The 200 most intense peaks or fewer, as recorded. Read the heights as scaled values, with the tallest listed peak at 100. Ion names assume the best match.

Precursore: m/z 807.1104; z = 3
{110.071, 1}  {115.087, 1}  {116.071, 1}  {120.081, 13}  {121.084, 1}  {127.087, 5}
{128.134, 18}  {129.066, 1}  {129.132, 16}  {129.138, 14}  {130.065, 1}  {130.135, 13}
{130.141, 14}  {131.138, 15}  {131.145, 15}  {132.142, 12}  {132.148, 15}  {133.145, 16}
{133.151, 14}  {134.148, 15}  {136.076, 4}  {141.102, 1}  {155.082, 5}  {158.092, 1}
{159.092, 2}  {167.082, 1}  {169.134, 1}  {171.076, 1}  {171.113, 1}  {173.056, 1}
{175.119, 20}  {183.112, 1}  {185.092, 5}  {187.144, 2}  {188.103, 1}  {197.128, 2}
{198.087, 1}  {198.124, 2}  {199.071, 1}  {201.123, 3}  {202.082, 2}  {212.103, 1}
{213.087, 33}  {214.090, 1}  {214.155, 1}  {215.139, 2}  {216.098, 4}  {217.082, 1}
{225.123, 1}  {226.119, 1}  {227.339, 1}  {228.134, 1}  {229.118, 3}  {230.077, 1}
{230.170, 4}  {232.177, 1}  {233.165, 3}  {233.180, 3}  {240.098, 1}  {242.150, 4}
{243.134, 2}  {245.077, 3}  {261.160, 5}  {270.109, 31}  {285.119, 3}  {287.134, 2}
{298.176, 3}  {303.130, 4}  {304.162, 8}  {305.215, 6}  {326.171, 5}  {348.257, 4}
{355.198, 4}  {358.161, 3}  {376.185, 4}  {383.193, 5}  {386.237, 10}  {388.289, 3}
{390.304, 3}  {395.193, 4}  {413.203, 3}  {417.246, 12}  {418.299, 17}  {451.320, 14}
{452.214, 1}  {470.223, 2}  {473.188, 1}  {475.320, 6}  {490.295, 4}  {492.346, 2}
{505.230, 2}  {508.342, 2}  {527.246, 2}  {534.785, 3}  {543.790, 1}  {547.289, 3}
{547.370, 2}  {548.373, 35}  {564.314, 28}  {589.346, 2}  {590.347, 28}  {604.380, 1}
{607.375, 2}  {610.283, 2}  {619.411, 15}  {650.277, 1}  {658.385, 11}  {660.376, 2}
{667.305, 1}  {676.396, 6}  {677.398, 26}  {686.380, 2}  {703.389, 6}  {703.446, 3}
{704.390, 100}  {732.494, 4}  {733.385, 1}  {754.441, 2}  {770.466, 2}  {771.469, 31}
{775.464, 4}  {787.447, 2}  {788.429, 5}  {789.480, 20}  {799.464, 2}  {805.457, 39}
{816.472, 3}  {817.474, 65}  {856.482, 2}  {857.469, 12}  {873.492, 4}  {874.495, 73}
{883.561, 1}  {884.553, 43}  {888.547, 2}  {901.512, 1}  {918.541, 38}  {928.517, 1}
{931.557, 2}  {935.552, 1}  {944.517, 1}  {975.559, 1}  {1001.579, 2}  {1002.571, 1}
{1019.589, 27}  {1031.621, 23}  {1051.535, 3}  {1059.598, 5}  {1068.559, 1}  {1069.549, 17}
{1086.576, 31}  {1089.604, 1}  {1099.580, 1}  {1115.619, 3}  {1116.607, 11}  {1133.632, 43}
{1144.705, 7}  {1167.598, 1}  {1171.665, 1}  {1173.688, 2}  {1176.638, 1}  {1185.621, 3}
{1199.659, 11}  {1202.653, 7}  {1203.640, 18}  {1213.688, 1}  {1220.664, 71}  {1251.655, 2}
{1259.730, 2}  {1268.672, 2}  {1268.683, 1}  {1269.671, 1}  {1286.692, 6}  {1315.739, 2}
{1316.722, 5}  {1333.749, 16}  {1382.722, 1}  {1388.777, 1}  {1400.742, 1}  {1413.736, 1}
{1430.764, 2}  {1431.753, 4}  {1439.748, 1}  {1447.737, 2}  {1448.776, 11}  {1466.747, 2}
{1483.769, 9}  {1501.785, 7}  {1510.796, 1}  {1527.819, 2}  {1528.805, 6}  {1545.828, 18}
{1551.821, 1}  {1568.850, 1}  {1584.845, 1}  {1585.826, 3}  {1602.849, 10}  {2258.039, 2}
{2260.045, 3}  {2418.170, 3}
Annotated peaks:
- 120.081: Imm-F
- 121.084: Imm-F iso1
- 127.087: internal GP-28
- 128.134: tag reporter
- 129.132: tag reporter
- 129.138: tag reporter
- 130.135: tag reporter
- 130.141: tag reporter
- 131.138: tag reporter
- 131.145: tag reporter
- 132.142: tag reporter
- 132.148: tag reporter
- 133.145: tag reporter
- 133.151: tag reporter
- 134.148: tag reporter
- 155.082: internal GP
- 158.092: y1-17
- 171.113: internal LG
- 173.056: internal GD
- 175.119: y1
- 183.112: internal LS-18
- 185.092: internal PD-28
- 187.144: internal TL-28
- 188.103: internal NT-28
- 197.128: internal TL-18
- 198.087: internal NT-18
- 201.123: internal LS
- 202.082: internal SN
- 213.087: internal PD
- 214.090: internal PD iso1
- 214.155: internal LQ-28
- 215.139: internal TL
- 216.098: internal NT
- 225.123: internal LE-18
- 228.134: internal NL
- 229.118: internal DL
- 230.077: internal DN
- 233.165: internal IF-28
- 242.150: internal LQ
- 243.134: internal LE
- 261.160: internal IF
- 270.109: internal GPD
- 285.119: internal SNT-18
- 287.134: y2-17
- 303.130: internal SNT
- 304.162: y2
- 305.215: cleaved tag
- 326.171: internal PDL
- 383.193: internal LGPD
- 390.304: a1
- 413.203: internal PDLS
- 417.246: y3
- 418.299: b1
- 475.320: b2
- 527.246: internal PDLSN
- 547.289: y4-17
- 564.314: y4
- 590.347: b3
- 660.376: y5-17
- 676.396: a4
- 677.398: y5
- 686.380: b4-18
- 704.390: b4
- 787.447: y6-18
- 788.429: y6-17
- 789.480: a5
- 799.464: b5-18
- 805.457: y6
- 817.474: b5
- 856.482: b6-18
- 857.469: b6-17
- 874.495: b6
- 901.512: y7-17
- 918.541: y7
- 1001.579: y8-18
- 1019.589: y8
- 1068.559: b8-18
- 1069.549: b8-17
- 1086.576: b8
- 1115.619: y9-18
- 1116.607: y9-17
- 1133.632: y9
- 1171.665: a9
- 1199.659: b9
- 1202.653: y10-18
- 1203.640: y10-17
- 1220.664: y10
- 1268.683: b10-18
- 1286.692: b10
- 1315.739: y11-18
- 1316.722: y11-17
- 1333.749: y11
- 1382.722: b11-18
- 1400.742: b11
- 1430.764: y12-18
- 1431.753: y12-17
- 1448.776: y12
- 1483.769: b12-18
- 1501.785: b12
- 1527.819: y13-18
- 1528.805: y13-17
- 1545.828: y13
- 1584.845: y14-18
- 1585.826: y14-17
- 1602.849: y14
Sequences that fit:
  (+304.21)-LGDNLGPDLSNTLQIFLER, probability 0.99
Monoisotopic mass: 2418.3079 Da; Error: +0.6 ppm; Explained intensity: 77%; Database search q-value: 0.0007; Source protein: Cullin-associated NEDD8-dissociated protein 1 (Cand1, P97536); Peptide ends: one end was not made by the enzyme

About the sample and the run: Source species: Rattus norvegicus. The sample was digested using trypsin. Analysis was carried out on Q Exactive HF.